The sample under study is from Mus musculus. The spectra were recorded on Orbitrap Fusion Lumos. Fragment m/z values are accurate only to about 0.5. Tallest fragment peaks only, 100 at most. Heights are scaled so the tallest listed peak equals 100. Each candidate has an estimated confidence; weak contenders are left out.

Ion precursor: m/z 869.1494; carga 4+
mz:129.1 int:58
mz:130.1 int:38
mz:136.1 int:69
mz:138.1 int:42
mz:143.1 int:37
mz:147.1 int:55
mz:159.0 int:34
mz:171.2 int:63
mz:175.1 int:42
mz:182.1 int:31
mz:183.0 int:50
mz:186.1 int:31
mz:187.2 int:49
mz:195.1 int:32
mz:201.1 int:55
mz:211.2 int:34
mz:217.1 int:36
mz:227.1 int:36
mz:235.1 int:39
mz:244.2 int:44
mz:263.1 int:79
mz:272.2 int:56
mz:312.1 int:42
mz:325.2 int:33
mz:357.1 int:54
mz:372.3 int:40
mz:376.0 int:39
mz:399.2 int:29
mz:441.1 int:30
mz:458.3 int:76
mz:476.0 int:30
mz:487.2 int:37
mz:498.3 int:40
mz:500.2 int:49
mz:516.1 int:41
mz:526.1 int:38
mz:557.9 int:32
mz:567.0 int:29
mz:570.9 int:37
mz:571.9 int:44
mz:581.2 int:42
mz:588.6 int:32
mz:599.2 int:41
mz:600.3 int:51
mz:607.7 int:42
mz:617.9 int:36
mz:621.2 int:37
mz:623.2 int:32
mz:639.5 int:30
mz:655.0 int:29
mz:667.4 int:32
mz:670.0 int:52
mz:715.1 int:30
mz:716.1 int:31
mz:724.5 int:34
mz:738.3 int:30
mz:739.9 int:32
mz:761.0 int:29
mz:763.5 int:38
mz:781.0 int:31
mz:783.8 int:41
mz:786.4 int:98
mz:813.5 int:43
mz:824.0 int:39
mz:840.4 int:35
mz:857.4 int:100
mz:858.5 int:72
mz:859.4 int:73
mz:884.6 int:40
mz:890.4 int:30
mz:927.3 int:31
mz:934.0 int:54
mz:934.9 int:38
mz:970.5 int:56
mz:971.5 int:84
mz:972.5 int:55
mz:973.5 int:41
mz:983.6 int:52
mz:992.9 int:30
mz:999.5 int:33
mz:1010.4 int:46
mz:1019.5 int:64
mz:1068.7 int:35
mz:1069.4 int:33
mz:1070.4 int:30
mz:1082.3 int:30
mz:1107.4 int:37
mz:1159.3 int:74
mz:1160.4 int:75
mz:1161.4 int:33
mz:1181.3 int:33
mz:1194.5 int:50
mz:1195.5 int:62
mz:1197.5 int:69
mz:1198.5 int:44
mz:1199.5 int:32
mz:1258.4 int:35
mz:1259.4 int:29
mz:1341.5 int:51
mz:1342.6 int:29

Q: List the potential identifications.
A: ANEFHDVNCEVVAVS(+79.97)VDSHFSHLAWINTPR [90%]; alternatively ANEFHDVNCEVVAVSVDS(+79.97)HFSHLAWINTPR [5%]
The peaks do not settle the modification site.

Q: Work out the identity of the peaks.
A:
  159.0 W immonium
  175.1 y1
  186.1 b2
  272.2 y2
  487.2 y4
  599.2 b5
  600.3 y5
  761.0 b20 3+
  786.4 y6
  857.4 y7
  890.4 y15 2+
  927.3 b8
  970.5 y8
  1107.4 y9
  1159.3 b10
  1194.5 y10
  1258.4 b11
  1259.4 b11 isotope
  1341.5 y11
  1342.6 y11 isotope

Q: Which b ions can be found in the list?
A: b2, b5, b8, b10, b11 and b20.

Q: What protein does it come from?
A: Thioredoxin-dependent peroxide reductase, mitochondrial (Prdx3, P20108), residues 120 to 149.

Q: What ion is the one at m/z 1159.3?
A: The peak at m/z 1159.3 is assigned to b10, which represents the first 10 residues (ANEFHDVNCE), charge 1+.